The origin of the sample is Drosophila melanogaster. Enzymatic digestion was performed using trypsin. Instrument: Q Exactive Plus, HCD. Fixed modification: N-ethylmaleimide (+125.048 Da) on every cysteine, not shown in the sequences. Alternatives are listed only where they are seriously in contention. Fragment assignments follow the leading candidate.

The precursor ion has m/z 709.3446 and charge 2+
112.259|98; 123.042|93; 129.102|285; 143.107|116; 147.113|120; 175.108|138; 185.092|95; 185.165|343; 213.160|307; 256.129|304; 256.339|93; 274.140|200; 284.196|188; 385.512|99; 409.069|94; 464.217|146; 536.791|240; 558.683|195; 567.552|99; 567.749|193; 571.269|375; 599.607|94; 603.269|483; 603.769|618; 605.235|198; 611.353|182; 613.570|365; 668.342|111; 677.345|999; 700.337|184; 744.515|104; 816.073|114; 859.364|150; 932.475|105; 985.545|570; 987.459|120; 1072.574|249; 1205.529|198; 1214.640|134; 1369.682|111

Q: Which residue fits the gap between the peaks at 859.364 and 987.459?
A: For a gap of 128.095, the match is lysine (K), with residue mass 128.095.

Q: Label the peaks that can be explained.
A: 147.113 = y1 +K; 464.217 = y4 +GME; 859.364 = y7 +EHE; 987.459 = y8 +K; 567.749 = y9++ +M[Oxidation]; 1205.529 = y10 +A; 603.269 = y10++; 213.160 = b2 +LV; 284.196 = b3 +A; 129.102 = y1-H2O; 571.269 = y10-CH4SO++; 185.165 = a2; 677.345 = parent-CH4SO++; 700.337 = parent-H2O++; 603.769 = y10++ iso1

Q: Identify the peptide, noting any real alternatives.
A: LVAM[Oxidation]KEHEGMEK, 99%

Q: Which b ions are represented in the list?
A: b2 and b3.

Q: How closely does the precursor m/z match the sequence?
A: Calculation gives m/z 709.3443, hence an error of +0.4 ppm.

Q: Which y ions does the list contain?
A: y1, y4, y7, y8, y9 and y10.